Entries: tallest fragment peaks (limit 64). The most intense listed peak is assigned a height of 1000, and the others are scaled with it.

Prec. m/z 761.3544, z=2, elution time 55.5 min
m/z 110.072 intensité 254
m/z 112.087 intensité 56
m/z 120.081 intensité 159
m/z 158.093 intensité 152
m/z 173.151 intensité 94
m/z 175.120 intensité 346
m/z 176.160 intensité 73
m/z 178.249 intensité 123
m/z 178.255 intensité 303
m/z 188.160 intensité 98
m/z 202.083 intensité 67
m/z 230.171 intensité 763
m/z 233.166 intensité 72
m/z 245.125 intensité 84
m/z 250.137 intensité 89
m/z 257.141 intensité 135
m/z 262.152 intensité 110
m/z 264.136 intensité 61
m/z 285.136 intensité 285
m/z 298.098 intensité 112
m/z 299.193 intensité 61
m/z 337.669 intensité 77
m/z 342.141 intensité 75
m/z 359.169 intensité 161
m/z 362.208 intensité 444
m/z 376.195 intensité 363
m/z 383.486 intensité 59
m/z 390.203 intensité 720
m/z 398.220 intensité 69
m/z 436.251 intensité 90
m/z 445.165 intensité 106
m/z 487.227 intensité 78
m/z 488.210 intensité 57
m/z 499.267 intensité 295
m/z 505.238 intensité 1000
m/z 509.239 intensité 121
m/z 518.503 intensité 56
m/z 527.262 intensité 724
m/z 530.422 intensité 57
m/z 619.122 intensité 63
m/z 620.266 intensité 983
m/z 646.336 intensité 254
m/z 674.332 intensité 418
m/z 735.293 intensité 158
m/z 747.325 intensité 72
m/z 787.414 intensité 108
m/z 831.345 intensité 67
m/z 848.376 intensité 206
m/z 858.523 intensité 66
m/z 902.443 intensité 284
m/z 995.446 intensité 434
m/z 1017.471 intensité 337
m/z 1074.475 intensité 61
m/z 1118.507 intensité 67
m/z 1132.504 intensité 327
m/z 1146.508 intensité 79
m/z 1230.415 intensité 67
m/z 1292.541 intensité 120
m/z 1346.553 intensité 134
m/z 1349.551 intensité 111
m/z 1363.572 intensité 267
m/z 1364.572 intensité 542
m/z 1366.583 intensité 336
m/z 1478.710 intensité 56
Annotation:
175.12 → y1
262.15 → y2
376.20 → y3
505.24 → y4
620.27 → y5
735.29 → y6
848.38 → y7
995.45 → y8
1132.50 → y9
390.20 → b1
527.26 → b2
674.33 → b3
787.41 → b4
902.44 → b5
1017.47 → b6
509.24 → b6++
1146.51 → b7
158.09 → y1-NH3
245.13 → y2-NH3
359.17 → y3-NH3
487.23 → y4-H2O
488.21 → y4-NH3
831.35 → y7-NH3
362.21 → a1
499.27 → a2
646.34 → a3
202.08 → int(NS)
257.14 → int(HF-CO)
285.14 → int(HF)
398.22 → int(HFI)
110.07 → immonium H
112.09 → immonium R-NH3
120.08 → immonium F
230.17 → intact tag
Sequences that fit:
1. (tmt)-C(cam)HFIDDENSR, near certain
Precursor mass error: +4.0 ppm
Intensity explained: 74%
Bonds covered: 9 of 9
Protein match: Probable D-serine dehydratase (dsdA, Q24WR0)
Taxon: Desulfitobacterium hafniense
Neutral mass: 1520.694 Da
Order not fixed by the main ion series: none

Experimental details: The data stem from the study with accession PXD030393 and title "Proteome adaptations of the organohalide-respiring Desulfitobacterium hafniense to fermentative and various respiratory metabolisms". The sample analysed here came from Desulfitobacterium hafniense DCB-2. Sample conditions: strain: DCB-2; material: cells; extract: OFF-Gel peptide fraction; fraction: 02. Protease for the digest: trypsin. Instrument = Orbitrap Fusion Lumos; fragmentation = HCD.